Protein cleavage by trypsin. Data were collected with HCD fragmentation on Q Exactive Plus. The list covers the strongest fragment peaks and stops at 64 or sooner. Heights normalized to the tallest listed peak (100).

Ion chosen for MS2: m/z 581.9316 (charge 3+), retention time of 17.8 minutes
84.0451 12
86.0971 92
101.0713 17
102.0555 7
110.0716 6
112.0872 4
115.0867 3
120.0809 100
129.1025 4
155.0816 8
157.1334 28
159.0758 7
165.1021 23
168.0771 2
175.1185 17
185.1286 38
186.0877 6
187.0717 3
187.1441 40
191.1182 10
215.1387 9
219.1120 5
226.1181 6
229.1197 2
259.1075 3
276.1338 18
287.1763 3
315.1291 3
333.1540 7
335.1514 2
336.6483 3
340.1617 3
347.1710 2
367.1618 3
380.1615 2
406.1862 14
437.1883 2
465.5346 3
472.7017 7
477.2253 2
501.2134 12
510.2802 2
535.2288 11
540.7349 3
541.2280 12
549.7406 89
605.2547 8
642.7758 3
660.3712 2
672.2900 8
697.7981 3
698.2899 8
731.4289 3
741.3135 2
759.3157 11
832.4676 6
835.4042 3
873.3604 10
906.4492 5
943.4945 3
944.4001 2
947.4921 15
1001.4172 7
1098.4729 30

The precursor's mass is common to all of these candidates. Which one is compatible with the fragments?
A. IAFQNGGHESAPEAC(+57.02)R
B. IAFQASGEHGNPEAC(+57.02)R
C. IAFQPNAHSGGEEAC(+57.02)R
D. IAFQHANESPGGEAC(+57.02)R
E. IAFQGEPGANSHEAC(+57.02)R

Answer: E
Matched b and y ions by option: 7 for A, 7 for B, 7 for C, 7 for D and 19 for E.

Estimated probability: 99%
Explained peaks: [(175.1185, "y1"), (335.1514, "y2"), (168.0771, "y2^2"), (406.1862, "y3"), (535.2288, "y4"), (672.2900, "y5"), (336.6483, "y5^2"), (759.3157, "y6"), (380.1615, "y6^2"), (873.3604, "y7"), (437.1883, "y7^2"), (944.4001, "y8"), (472.7017, "y8^2"), (1001.4172, "y9"), (501.2134, "y9^2"), (1098.4729, "y10"), (549.7406, "y10^2"), (642.7758, "y12^2"), (185.1286, "b2"), (741.3135, "y6-H2O"), (540.7349, "y10-H2O^2"), (541.2280, "y10-NH3^2"), (605.2547, "y11-H2O^2"), (697.7981, "y13-H2O^2"), (698.2899, "y13-NH3^2"), (157.1334, "a2"), (155.0816, "internal PG"), (159.0758, "internal GE-CO"), (186.0877, "internal QG"), (187.0717, "internal GE"), (191.1182, "internal AF-CO"), (219.1120, "internal AF"), (226.1181, "internal PGA"), (276.1338, "internal FQ"), (315.1291, "internal QGE"), (333.1540, "internal FQG"), (340.1617, "internal PGAN"), (347.1710, "internal AFQ"), (84.0451, "imm E-H2O"), (86.0971, "imm L/I"), (101.0713, "imm Q"), (102.0555, "imm E"), (110.0716, "imm H"), (112.0872, "imm R-NH3"), (120.0809, "imm F")]